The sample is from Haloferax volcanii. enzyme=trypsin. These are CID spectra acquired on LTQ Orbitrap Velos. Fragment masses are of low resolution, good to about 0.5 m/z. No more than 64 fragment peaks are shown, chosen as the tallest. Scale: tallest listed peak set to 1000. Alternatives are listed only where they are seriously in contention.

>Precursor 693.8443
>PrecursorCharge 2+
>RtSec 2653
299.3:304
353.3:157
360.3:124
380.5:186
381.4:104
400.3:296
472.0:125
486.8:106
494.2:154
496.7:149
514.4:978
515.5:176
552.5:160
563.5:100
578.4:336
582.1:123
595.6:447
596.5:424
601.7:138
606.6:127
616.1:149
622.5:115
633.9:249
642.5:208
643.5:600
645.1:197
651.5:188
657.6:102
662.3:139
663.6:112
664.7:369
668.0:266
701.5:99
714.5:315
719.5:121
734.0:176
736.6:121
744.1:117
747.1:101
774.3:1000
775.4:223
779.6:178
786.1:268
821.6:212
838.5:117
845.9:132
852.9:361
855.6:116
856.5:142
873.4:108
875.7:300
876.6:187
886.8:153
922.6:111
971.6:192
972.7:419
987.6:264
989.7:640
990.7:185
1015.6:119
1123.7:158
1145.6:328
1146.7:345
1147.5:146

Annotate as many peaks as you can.
400.3 y3 +PQR
514.4 y4 +N
643.5 y5 +E
875.7 y7 +TM
989.7 y8 +N
1145.6 y10 +GV
299.3 b3 +QIG
987.6 b9
971.6 y8-H2O
855.6 b8-H2O
856.5 b8-NH3
515.5 y4 isotope
876.6 y7 isotope
990.7 y8 isotope

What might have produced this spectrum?
QIGVNTMENPQR - 0.99